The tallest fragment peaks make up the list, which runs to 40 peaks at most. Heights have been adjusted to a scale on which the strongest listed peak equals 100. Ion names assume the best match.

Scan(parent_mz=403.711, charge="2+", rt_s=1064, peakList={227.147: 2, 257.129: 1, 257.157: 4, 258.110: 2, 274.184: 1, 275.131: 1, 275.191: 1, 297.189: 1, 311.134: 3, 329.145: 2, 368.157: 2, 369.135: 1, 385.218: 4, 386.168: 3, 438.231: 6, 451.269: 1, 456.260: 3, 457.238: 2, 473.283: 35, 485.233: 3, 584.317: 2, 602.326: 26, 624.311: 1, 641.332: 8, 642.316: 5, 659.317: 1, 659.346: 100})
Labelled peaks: 274.184 [y2 +VR] | 473.283 [y4 +AQ] | 602.326 [y5 +E] | 659.346 [y6 +G] | 257.157 [y2-NH3] | 385.218 [y3-NH3] | 456.260 [y4-NH3] | 584.317 [y5-H2O] | 641.332 [y6-H2O] | 642.316 [y6-NH3] | 258.110 [int(GEA)] | 311.134 [int(EAQ-H2O)] | 329.145 [int(EAQ)] | 386.168 [int(GEAQ)]
Likeliest peptide: FGEAQVR (0.99)
Modified residues: none
Molecular formula: C35H55N11O11
Theoretical neutral mass: 805.4083 Da
Explained intensity: 89%
Backbone bonds with an ion: 4 of 6
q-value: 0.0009
Species: Caulobacter vibrioides
Residues the ladder does not order: A4-Q5, V6-R7

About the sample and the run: Species sampled: Caulobacter vibrioides NA1000. Recorded for this sample: strain: NA1000; material: whole cells. The digesting enzyme was trypsin. Spectra were acquired on timsTOF Pro.